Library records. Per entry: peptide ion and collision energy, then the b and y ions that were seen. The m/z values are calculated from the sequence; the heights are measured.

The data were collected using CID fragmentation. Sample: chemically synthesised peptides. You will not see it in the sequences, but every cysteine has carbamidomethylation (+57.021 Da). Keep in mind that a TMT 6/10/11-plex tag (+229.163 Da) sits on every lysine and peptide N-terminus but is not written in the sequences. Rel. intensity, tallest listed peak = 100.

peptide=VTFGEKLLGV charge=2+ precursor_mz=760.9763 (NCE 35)
329.2386 = 12 (b1), 430.2863 = 6 (b2), 546.3367 = 3 (y8++),
560.8420 = 33 (b6++), 577.3547 = 6 (b3), 617.3840 = 69 (b7++),
634.3762 = 4 (b4), 673.9260 = 100 (b8++), 702.4368 = 37 (b9++),
763.4188 = 2 (b5), 887.5764 = 3 (y6), 944.5978 = 13 (y7),
1091.6663 = 10 (y8), 1120.6766 = 1 (b6), 1192.7139 = 29 (y9),
1346.8448 = 2 (b8)

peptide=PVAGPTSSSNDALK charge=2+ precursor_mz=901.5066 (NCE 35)
327.2230 = 2 (b1), 376.2757 = 56 (y1), 426.2914 = 44 (b2),
482.2691 = 1 (y7++), 489.3598 = 13 (y2), 497.3285 = 39 (b3),
525.7851 = 5 (y8++), 554.3500 = 35 (b4), 560.3969 = 100 (y3),
576.3089 = 1 (y9++), 624.8353 = 9 (y10++), 651.4027 = 3 (b5),
653.3460 = 2 (y11++), 675.4238 = 13 (y4), 688.8646 = 2 (y12++),
752.4504 = 13 (b6), 789.4668 = 13 (y5), 839.4824 = 24 (b7),
876.4988 = 12 (y6), 926.5145 = 7 (b8), 963.5308 = 17 (y7),
1013.5465 = 7 (b9), 1050.5629 = 13 (y8), 1127.5895 = 8 (b10),
1151.6106 = 8 (y9), 1242.6163 = 82 (b11), 1248.6633 = 38 (y10),
1305.6848 = 57 (y11), 1313.6534 = 15 (b12), 1376.7219 = 37 (y12),
1426.7375 = 30 (b13), 1475.7903 = 6 (y13)

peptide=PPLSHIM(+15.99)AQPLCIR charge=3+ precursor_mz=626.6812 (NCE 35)
288.2030 = 2 (y2), 329.6889 = 2 (y5++), 381.2290 = 63 (b5++),
424.2757 = 9 (b2), 429.2367 = 2 (y7++), 437.7710 = 34 (b6++),
448.2337 = 7 (y3), 502.7544 = 8 (y8++), 511.2887 = 61 (b7++),
537.3598 = 20 (b3), 546.8073 = 29 (b8++), 559.2964 = 53 (y9++),
561.3177 = 6 (y4), 610.8366 = 70 (b9++), 658.3705 = 100 (y5),
659.3630 = 40 (b10++), 671.3419 = 3 (y11++), 715.9050 = 6 (b11++),
761.4507 = 46 (b5), 776.4103 = 2 (y13++), 786.4291 = 21 (y6),
795.9203 = 6 (b12++), 852.4623 = 6 (b13++), 857.4662 = 43 (y7),
874.5348 = 8 (b6), 1004.5016 = 29 (y8), 1117.5857 = 3 (y9)

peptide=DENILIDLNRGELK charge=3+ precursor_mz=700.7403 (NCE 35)
345.1971 = 6 (b1), 376.2757 = 20 (y1), 416.2661 = 2 (y5++),
473.2876 = 3 (y6++), 474.2397 = 9 (b2), 489.3598 = 17 (y2),
529.8296 = 100 (y7++), 587.3431 = 9 (y8++), 588.2827 = 16 (b3),
618.4024 = 22 (y3), 643.8851 = 7 (y9++), 675.4238 = 17 (y4),
713.3986 = 5 (b10++), 741.9093 = 31 (b11++), 756.9692 = 3 (y11++),
806.4306 = 16 (b12++), 814.4508 = 27 (b5), 831.5250 = 1 (y5),
862.9727 = 14 (b13++), 878.5120 = 15 (y13++), 927.5349 = 14 (b6),
945.5679 = 1 (y6), 1042.5618 = 39 (b7), 1058.6520 = 4 (y7),
1155.6459 = 3 (b8), 1173.6790 = 2 (y8), 1286.7629 = 1 (y9)

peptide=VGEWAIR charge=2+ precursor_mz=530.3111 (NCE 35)
175.1190 = 39 (y1), 273.1634 = 2 (y4++), 288.2030 = 6 (y2),
329.2386 = 25 (b1), 359.2401 = 6 (y3), 386.2601 = 11 (b2),
515.3027 = 99 (b3), 545.3195 = 75 (y4), 674.3621 = 7 (y5),
701.3820 = 31 (b4), 731.3835 = 48 (y6), 772.4191 = 100 (b5),
885.5032 = 81 (b6)

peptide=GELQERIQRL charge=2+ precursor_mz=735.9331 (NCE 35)
416.2343 = 9 (b2), 471.7639 = 4 (b6++), 528.3060 = 8 (b7++),
529.3184 = 6 (b3), 592.3353 = 4 (b8++), 592.8409 = 3 (y9++),
657.3769 = 11 (b4), 670.3858 = 100 (b9++), 685.4468 = 11 (y5),
786.4195 = 16 (b5), 942.5479 = 5 (y7), 1055.6320 = 6 (y8),
1183.6632 = 4 (b8), 1184.6746 = 3 (y9)